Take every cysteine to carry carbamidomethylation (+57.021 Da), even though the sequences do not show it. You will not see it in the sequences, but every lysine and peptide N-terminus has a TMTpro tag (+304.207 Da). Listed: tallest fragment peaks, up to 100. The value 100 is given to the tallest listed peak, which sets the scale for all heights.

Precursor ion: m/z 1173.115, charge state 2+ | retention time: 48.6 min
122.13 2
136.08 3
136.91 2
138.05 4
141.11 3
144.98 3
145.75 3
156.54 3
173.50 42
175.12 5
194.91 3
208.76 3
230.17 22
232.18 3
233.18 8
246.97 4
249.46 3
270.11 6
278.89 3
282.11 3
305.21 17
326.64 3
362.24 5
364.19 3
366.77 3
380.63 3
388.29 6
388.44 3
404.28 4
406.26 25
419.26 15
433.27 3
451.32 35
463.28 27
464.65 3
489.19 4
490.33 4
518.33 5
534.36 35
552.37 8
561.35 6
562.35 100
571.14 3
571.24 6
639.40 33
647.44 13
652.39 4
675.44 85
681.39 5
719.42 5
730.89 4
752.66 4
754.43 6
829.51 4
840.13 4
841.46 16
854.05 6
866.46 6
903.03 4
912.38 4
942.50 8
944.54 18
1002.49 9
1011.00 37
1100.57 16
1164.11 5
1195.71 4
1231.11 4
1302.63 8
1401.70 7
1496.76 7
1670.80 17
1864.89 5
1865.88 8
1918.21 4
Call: TGVLPGDVSDSATSDSTK - 0.99
Formula: C86[13C]14H167N21[15N]4O38
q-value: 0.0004
Neutral mass: 2344.215 Da
Order not shown by the fragments: P5-G6, S9-D10, S11-A12
What each peak is: 451.32: y1 +K, 552.37: y2 +T, 639.40: y3 +S, 754.43: y4 +D, 841.46: y5 +S, 942.50: y6 +T, 1100.57: y8 +SA, 1302.63: y10 +SD, 1401.70: y11 +V, 1670.80: y14 +PGD, 406.26: b1 +T, 463.28: b2 +G, 562.35: b3 +V, 675.44: b4 +L, 829.51: b6 +PG, 944.54: b7 +D, 534.36: a3, 647.44: a4, 1164.11: precursor-H2O(2+), 270.11: int PGD, 571.24: int PGDVSD, 305.21: cleaved tag

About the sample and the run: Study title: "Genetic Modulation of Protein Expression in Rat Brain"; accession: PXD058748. The biological material was derived from Rattus norvegicus. Sample conditions: material: whole brain. Proteolysis: trypsin. Fragment spectra were generated by HCD and measured on Orbitrap Fusion.